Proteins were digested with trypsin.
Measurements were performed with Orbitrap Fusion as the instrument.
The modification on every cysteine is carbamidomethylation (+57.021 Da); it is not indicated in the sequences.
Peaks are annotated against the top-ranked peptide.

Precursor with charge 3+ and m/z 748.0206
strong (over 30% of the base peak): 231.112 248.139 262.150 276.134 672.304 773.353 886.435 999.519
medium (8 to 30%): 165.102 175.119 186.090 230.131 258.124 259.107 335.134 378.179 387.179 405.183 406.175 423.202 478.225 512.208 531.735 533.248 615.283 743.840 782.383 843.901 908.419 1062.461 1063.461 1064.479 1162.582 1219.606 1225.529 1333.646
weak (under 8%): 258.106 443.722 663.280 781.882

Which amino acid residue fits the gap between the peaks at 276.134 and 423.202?
Peak-to-peak difference 147.068; matches phenylalanine (F), residue mass 147.068.

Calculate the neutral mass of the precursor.
It comes to 2241.040 Da, via (m/z − 1.00728) × 3.

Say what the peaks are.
[(175.119, "y1 +R"), (262.150, "y2 +S"), (478.225, "y4 +TD"), (615.283, "y5 +H"), (672.304, "y6 +G"), (773.353, "y7 +T"), (387.179, "y7^2"), (886.435, "y8 +I"), (443.722, "y8^2"), (999.519, "y9 +I"), (1162.582, "y10 +Y"), (1219.606, "y11 +G"), (1333.646, "y12 +N"), (781.882, "y15^2 +TGA"), (276.134, "b2 +QF"), (423.202, "b3 +F"), (378.179, "y7-H2O^2"), (258.124, "b2-H2O"), (259.107, "b2-NH3"), (406.175, "b3-NH3"), (533.248, "b4-H2O"), (663.280, "b5-NH3"), (1062.461, "b10-H2O"), (1225.529, "b11-H2O"), (248.139, "a2"), (258.106, "internal QE"), (335.134, "internal NGY"), (782.383, "y15^2 13C"), (1063.461, "b10-H2O 13C")]

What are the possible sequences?
1) QFFQETGANGYIITGHTDSR (prob. 99%)